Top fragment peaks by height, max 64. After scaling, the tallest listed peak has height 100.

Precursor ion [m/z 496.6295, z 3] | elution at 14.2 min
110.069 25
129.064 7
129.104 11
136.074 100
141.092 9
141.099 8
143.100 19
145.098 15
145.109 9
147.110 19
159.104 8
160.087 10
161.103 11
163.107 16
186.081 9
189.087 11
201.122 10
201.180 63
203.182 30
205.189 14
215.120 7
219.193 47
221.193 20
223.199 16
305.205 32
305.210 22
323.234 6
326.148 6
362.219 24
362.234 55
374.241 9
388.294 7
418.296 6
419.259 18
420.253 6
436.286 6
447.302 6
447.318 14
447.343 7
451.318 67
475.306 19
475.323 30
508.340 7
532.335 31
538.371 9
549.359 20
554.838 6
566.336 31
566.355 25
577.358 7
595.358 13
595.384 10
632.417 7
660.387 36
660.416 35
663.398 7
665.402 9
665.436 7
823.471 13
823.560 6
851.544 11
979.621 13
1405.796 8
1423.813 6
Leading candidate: [iTRAQ8plex]-GIGQYVDK[iTRAQ8plex]
Conf.: 99%
Other possibilities: none in contention
PTMs: an iTRAQ 8-plex tag on the N-terminus and an iTRAQ 8-plex tag on K8
Monoisotopic mass: 1486.8605 Da
Precursor mass error: +4.1 ppm
Bond coverage: 7 of 7
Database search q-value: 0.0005
From protein: Nodulin-related protein 1 (Ahy_B03g062506, A0A444ZUV7)
Observed mass: 1486.867 Da
Order not shown by the fragments: none
Explained peaks:
mz,ion
136.074,imm(Y)
305.210,cleaved tag
362.234,b1+
447.318,a2+
451.318,y1+
475.323,b2+
532.335,b3+
566.336,y2+
660.387,b4+
665.402,y3+
823.471,b5+

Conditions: Species: Arachis hypogaea. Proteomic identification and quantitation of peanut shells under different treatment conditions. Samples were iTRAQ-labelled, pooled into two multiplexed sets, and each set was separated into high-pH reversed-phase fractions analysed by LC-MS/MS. Experimental condition: run type: fraction series; material: shell; extract: high-pH reversed-phase peptide fraction; itraq channels: mixed treatment conditions. Enzymatic digestion was performed using trypsin. Acquisition instrument: TripleTOF 5600.